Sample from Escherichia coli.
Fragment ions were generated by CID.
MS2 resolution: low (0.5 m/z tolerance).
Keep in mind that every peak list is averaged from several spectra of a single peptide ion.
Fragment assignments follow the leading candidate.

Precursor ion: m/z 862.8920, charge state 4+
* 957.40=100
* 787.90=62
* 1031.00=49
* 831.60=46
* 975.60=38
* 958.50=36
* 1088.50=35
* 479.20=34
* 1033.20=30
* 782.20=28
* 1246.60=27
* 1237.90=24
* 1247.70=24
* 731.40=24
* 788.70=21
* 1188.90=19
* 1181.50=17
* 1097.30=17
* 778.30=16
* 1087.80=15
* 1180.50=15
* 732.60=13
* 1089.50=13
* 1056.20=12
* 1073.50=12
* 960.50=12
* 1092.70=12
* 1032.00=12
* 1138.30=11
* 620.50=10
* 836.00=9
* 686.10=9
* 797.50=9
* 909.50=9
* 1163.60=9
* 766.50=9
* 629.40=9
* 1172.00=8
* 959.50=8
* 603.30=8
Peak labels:
957.40 → y9+
1031.00 → y18++
958.50 → y9+ iso1
1088.50 → y10+
479.20 → y9++
1246.60 → b20++
731.40 → y7+
1188.90 → y21++
1181.50 → b19++
1097.30 → b17++
1087.80 → y19++
732.60 → y7+ iso1
1089.50 → y10+ iso1
1073.50 → b8+
960.50 → b7+
1138.30 → y20++
797.50 → b6+
909.50 → y16++
1172.00 → b19-H2O++
603.30 → y5+
Best match: QENVYYYITTLNENYHM[Oxidation]PAMPEGAEEGIR
Match confidence: tentative, 60%
Could also be: QENVYYYITTLNENYHMPAM[Oxidation]PEGAEEGIR, speculative, 25%
The fragments leave the site open.